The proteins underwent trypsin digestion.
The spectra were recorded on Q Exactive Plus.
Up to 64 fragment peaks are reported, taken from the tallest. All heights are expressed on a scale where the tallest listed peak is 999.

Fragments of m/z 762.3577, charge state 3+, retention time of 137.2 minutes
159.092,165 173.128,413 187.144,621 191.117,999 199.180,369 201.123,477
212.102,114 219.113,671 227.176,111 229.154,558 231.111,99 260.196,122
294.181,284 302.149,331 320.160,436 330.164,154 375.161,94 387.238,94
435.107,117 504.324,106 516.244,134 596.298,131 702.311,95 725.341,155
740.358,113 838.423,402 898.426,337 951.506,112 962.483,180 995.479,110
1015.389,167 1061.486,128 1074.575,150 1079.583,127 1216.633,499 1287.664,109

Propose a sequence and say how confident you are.
AFTLC(+57.02)C(+57.02)NMAHQILENSTFK, 0.99

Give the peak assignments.
191.117 -> a2, 199.180 -> internal IL-CO, 219.113 -> b2, 227.176 -> internal IL, 294.181 -> y2, 302.149 -> b3-H2O, 320.160 -> b3, 435.107 -> internal C(+57.02)C(+57.02)N, 596.298 -> y5, 725.341 -> y6, 838.423 -> y7, 951.506 -> y8, 1079.583 -> y9, 1216.633 -> y10, 1287.664 -> y11

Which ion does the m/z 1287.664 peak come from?
The identity of the m/z 1287.664 peak is y11: the last 11 residues (AHQILENSTFK), charge 1+.